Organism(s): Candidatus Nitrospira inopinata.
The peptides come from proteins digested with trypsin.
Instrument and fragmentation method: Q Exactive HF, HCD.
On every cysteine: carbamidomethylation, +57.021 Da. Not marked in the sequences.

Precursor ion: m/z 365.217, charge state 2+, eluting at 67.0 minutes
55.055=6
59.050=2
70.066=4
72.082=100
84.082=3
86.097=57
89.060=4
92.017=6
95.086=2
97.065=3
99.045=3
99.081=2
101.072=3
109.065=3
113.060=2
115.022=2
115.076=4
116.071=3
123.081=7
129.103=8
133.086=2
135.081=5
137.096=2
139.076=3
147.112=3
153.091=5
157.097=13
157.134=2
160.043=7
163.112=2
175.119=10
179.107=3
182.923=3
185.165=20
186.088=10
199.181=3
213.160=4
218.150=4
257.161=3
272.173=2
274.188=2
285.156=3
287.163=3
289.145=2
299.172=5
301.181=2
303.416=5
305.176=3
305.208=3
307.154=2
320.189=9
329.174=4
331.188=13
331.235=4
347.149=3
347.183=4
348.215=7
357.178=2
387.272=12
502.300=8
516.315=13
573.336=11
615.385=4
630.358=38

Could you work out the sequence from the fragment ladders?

The neutral mass calculated from the precursor m/z 365.217 and charge 2+ is 728.419 Da.

We read the y series from the C-terminus, starting from water plus a proton (19.018):
y1 175.119: +156.101 = R
y2 274.188: +99.069 = V
y3 387.272: +113.084 = L/I
y4 502.300: +115.028 = D
y5 573.336: +71.036 = A
y6 630.358: +57.022 = G
Interval from the last y ion to the full peptide (MH+): 99.07 = V

For the matched peptide, VGADIVR, the calculated mass is 728.418 Da. Telling L from I takes more than these masses.

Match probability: 99%
Peak identities: V immonium 72.082; L/I immonium 86.097; a(2) 129.103; b(2) 157.097; y(1) 175.119; IV-CO internal 185.165; IV internal 213.160; y(2)-NH3 257.161; y(2) 274.188; GADI internal 357.178; y(3) 387.272; y(4) 502.300; y(5) 573.336; y(6) 630.358